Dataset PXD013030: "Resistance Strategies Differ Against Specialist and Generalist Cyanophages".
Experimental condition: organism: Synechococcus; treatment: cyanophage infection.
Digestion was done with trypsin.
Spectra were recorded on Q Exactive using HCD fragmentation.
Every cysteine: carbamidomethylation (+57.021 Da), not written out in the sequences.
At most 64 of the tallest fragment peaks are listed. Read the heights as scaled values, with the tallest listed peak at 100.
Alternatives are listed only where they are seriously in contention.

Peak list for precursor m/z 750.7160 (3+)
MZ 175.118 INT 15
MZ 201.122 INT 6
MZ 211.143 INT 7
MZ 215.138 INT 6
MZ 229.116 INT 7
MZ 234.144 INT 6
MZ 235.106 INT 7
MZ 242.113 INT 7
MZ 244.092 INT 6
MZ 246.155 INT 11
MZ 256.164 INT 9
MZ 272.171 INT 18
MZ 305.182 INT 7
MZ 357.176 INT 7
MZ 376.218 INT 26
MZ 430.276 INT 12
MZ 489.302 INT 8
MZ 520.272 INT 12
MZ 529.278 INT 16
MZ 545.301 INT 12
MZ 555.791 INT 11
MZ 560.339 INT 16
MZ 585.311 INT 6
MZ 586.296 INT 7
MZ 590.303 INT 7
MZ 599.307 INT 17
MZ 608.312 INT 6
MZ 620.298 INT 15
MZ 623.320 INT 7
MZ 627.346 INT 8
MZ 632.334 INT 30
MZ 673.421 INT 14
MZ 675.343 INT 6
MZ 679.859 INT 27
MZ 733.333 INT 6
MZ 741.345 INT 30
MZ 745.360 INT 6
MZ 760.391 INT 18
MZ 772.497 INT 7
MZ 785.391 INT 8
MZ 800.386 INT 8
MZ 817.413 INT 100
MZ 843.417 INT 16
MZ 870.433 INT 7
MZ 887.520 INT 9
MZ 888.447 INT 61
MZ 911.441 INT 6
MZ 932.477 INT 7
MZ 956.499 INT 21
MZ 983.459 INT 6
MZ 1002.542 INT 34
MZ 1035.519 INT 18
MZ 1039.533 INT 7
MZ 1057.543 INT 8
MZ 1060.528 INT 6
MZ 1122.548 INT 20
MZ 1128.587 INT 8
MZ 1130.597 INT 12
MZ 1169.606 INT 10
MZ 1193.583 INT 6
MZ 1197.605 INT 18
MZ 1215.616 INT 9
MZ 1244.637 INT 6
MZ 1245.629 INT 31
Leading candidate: KQQLESELTASFAGQSDAIAR (99%)
Calculated monoisotopic mass: 2249.1288 Da
Precursor mass error: -1.2 ppm
Share of listed intensity explained: 55%
Bond coverage: 14 of 20
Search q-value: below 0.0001
Stretches of unproven order: K1-E5, S6-E7, A18-I19
Peak identities: 175.118: y(1), 246.155: y(2), 430.276: y(4), 545.301: y(5), 632.334: y(6), 760.391: y(7), 817.413: y(8), 888.447: y(9), 1035.519: y(10), 1122.548: y(11), 1193.583: y(12), 627.346: b(5), 843.417: b(7), 956.499: b(8), 1057.543: b(9), 529.278: b(9)^2, 1128.587: b(10), 1215.616: b(11), 608.312: b(11)^2, 800.386: y(8)-NH3, 870.433: y(9)-H2O, 1039.533: b(9)-H2O, 520.272: b(9)-H2O^2, 555.791: b(10)-H2O^2, 1197.605: b(11)-H2O, 599.307: b(11)-H2O^2, 215.138: internal LT, 235.106: internal SF, 256.164: internal AIA